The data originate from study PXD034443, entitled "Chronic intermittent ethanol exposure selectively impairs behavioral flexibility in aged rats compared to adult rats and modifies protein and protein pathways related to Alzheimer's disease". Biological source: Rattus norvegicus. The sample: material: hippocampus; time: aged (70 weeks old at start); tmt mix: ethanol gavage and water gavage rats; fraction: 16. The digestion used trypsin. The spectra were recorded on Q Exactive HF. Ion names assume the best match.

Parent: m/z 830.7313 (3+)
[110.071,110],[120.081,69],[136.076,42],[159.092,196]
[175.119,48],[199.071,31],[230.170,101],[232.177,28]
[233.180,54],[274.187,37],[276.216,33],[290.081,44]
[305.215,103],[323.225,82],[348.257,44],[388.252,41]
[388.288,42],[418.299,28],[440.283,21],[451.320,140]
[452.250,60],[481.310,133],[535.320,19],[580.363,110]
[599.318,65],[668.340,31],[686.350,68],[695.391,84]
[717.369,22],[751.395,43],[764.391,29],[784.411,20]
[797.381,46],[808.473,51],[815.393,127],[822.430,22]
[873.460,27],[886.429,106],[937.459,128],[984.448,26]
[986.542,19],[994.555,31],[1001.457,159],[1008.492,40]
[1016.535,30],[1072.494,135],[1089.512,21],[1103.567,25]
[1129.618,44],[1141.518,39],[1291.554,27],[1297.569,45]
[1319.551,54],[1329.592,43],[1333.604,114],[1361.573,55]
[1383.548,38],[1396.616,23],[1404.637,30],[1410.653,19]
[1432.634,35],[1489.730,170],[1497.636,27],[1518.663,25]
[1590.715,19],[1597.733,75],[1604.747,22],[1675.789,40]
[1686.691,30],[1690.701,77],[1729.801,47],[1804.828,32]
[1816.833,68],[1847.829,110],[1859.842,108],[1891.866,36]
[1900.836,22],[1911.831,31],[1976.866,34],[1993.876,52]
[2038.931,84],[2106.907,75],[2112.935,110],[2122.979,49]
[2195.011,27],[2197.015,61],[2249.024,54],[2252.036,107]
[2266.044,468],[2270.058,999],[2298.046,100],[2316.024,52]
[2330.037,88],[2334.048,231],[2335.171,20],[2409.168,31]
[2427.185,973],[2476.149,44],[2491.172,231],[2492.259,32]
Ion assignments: 451.320 y1 +K[TMTpro], 580.363 y2 +E, 695.391 y3 +D, 808.473 y4 +I, 994.555 y5 +W, 1489.730 y9, 1604.747 y10 +D, 1675.789 y11 +A, 1804.828 y12 +E, 1891.866 y13 +S, 2038.931 y14 +F, 452.250 b1 +[TMTpro]-M[Oxidation], 599.318 b2 +F, 686.350 b3 +S, 815.393 b4 +E, 886.429 b5 +A, 1001.457 b6 +D, 1072.494 b7 +A, 1383.548 b9 +C[Carbamidomethyl]E[Cation:Na], 535.320 b2-CH4SO, 668.340 b3-H2O, 751.395 b4-CH4SO, 797.381 b4-H2O, 822.430 b5-CH4SO, 937.459 b6-CH4SO, 1008.492 b7-CH4SO, 1319.551 b9-CH4SO, 1432.634 b10-CH4SO, 120.081 F immonium, 159.092 W immonium, 305.215 cleaved tag
Possible sequences:
1) [TMTpro]-M[Oxidation]FSEADAC[Carbamidomethyl]ELWIDEK[TMTpro], carrying a sodium ion in place of a proton (+21.982 Da) at an undetermined site 90%
Source protein: Spectrin beta chain (Sptbn1, A6JQC5) | Residues: 854-868 | Taxon: Rattus norvegicus | Neutral mass: 2489.172 Da